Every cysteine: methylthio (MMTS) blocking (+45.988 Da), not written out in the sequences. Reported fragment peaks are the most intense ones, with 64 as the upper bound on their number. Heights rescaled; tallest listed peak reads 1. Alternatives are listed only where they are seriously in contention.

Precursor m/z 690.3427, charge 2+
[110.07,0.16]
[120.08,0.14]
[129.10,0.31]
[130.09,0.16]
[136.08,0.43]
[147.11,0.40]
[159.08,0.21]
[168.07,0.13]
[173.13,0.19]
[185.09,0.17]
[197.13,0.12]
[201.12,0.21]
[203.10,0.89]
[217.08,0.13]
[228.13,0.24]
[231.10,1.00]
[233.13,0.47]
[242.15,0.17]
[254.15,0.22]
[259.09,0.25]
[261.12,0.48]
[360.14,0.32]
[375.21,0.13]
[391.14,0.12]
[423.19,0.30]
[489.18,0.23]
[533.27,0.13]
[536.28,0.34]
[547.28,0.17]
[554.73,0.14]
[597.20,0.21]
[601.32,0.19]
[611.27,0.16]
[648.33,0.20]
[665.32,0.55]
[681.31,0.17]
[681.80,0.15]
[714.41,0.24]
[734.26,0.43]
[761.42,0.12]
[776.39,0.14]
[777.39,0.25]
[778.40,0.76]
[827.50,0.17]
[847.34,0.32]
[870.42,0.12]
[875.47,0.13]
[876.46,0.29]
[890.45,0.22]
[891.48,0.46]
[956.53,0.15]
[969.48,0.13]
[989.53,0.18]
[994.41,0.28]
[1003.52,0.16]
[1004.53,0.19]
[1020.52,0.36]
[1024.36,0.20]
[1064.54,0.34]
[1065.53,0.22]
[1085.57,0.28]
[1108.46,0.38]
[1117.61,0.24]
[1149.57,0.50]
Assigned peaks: {"y1": 147.11, "y3": 423.19, "y4": 536.28, "y5": 665.32, "y6": 778.40, "y7": 891.48, "y8": 1020.52, "y9": 1149.57, "b2": 231.10, "b3": 360.14, "b4": 489.18, "y1-H2O": 129.10, "y1-NH3": 130.09, "y5-CH4SO": 601.32, "y6-CH4SO": 714.41, "y8-CH4SO": 956.53, "y9-CH4SO": 1085.57, "a2": 203.10}
Proposed peptide: TEEELLEIM[+15.9949]EK
Confidence: weak, 45%
Runners-up: TEEEILEIM[+15.9949]EK - weak, 45%
I/L variants: identical fragment masses.

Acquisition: Sample species: Rattus norvegicus. Sample conditions: strain: BXH6 recombinant inbred; material: liver; genotype: Tuft1 nonsense mutant. The proteins had been digested by trypsin. Recorded with HCD fragmentation (instrument: Orbitrap Exploris 480).